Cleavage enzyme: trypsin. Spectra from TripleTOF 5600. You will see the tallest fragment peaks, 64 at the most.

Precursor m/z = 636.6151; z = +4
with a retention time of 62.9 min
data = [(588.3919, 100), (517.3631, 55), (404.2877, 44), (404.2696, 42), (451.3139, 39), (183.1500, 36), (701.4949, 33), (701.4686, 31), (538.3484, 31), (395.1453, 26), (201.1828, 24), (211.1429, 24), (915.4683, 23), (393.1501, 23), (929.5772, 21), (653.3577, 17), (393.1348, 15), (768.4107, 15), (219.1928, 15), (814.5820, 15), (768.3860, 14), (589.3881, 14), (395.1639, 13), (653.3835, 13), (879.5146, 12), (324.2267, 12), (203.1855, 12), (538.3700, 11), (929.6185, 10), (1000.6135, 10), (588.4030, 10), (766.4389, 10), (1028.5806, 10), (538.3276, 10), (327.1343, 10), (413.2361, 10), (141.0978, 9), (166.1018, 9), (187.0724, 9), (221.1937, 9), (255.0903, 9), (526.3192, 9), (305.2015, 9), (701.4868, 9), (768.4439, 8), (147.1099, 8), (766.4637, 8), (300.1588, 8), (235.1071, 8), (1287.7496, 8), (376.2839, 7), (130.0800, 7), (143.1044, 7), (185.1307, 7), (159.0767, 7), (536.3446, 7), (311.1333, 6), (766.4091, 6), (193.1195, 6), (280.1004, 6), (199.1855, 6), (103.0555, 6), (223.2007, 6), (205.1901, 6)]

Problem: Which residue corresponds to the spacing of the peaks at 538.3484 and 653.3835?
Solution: The step is 115.0351; asparagine (N) with deamidation has residue mass 115.0269 and matches it.

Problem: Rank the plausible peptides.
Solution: [+304.2054]-VIALLDAASFPILFDN[+0.9840]SK[+304.2054] - very strong

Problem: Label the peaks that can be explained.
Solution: 451.3139 -> y1, 538.3484 -> y2, 653.3835 -> y3, 768.4107 -> y4, 915.4683 -> y5, 404.2877 -> b1, 517.3631 -> b2, 588.4030 -> b3, 701.4868 -> b4, 814.5820 -> b5, 1287.7496 -> b10-H2O, 376.2839 -> a1, 324.2267 -> int(PIL)